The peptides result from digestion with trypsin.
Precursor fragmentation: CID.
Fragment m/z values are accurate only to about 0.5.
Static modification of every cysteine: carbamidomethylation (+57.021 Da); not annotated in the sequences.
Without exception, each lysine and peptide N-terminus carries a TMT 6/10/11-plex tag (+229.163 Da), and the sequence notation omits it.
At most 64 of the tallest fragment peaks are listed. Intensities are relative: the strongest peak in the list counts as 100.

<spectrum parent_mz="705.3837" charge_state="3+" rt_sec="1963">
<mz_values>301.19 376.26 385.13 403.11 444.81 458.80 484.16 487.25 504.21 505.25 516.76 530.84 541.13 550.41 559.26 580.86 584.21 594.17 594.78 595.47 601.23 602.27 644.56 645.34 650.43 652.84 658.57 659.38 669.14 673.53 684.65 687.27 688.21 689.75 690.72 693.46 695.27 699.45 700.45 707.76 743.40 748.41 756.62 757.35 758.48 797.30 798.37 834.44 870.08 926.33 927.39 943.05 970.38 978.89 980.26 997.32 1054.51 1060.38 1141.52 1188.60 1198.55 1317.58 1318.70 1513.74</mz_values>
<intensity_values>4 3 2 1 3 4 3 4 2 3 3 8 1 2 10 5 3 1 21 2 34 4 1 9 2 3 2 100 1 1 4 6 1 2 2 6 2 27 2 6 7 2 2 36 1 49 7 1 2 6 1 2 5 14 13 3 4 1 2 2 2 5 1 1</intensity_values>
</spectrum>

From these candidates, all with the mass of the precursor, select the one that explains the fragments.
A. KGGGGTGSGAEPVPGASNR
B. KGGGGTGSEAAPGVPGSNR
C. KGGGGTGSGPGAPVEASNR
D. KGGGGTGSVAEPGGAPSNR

A. Totals of matched b and y ions: 29 for A, 16 for B, 17 for C and 19 for D.

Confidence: high, 99%
Peak labels: 659.38 = b11^2, 797.30 = y8, 757.35 = b13^2, 601.23 = y6, 594.78 = b10^2, 559.26 = b9^2 or a1, 530.84 = b8^2, 926.33 = y9, 970.38 = b18^2, 1317.58 = b11, 301.19 = y6^2, 1054.51 = y11, 602.27 = y6 iso1, 458.80 = b6^2, 997.32 = y10, 584.21 = y6-NH3, 504.21 = y5, 870.08 = b16^2, 1198.55 = y13, 1188.60 = b10, 1141.52 = y12, 1513.74 = b13, 927.39 = y9 iso1, 1318.70 = b11 iso1